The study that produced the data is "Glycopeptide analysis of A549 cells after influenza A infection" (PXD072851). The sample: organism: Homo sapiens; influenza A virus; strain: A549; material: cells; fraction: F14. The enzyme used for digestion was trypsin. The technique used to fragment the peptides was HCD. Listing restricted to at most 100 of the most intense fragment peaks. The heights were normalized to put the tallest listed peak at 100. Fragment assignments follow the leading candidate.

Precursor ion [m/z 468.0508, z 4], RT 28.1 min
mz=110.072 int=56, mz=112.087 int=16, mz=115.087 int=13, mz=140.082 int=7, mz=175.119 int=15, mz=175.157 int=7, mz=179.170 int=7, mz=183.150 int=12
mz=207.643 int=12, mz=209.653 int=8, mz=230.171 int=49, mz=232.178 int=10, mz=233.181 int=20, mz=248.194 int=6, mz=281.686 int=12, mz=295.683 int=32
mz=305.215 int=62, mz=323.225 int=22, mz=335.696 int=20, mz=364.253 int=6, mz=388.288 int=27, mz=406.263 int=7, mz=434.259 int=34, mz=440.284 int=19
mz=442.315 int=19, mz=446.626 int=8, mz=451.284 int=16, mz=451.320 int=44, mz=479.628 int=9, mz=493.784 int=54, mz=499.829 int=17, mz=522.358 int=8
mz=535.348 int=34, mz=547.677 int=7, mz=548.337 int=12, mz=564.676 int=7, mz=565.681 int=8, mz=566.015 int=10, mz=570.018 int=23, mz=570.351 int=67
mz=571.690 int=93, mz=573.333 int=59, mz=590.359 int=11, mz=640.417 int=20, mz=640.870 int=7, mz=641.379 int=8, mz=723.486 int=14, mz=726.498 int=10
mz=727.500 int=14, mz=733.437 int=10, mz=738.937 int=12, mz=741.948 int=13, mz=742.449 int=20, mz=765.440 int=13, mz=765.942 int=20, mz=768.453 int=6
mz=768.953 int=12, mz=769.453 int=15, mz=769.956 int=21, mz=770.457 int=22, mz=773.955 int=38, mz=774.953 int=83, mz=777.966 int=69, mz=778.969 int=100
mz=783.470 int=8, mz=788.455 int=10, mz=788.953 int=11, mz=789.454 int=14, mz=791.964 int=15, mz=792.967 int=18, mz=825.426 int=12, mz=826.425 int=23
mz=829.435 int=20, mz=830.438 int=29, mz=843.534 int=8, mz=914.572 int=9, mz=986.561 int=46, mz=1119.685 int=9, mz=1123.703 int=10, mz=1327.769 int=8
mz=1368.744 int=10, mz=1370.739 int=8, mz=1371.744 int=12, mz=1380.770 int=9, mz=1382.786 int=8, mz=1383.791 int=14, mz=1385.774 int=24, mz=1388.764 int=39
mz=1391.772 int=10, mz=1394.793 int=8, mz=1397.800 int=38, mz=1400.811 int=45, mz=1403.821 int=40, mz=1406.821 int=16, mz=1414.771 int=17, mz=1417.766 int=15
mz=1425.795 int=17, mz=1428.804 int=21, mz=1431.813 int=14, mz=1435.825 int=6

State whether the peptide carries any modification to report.
Yes, modified as follows: a TMTpro tag on the N-terminus, a TMTpro tag on K7 and a TMTpro tag on K8.

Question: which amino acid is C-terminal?
Lysine, K.

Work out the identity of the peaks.
m/z 451.320: y1 +K[TMTpro]
m/z 442.315: y2²⁺ +K[TMTpro]
m/z 499.829: y3²⁺ +D
m/z 535.348: y4²⁺ +A
m/z 640.417: y6²⁺ +PL
m/z 434.259: b1 +[TMTpro]-E
m/z 590.359: b2 +R
m/z 295.683: b2²⁺
m/z 986.561: b6
m/z 493.784: b6²⁺
m/z 573.333: b2-NH3
m/z 335.696: b3-NH3²⁺
m/z 783.470: b4-NH3
m/z 406.263: a1
m/z 112.087: imm(R-NH3)
m/z 305.215: tag ion

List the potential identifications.
[TMTpro]-ERPLADK[TMTpro]K[TMTpro] (prob. 0.99)

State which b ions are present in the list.
b1, b2 and b6.

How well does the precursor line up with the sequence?
Theoretical m/z = 468.0489, thus error = +4.0 ppm.

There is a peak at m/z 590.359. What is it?
m/z 590.359 represents b2, namely the first 2 residues (ER), charge 1+.

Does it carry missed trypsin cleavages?
Yes; the enzyme missed 1, after K7.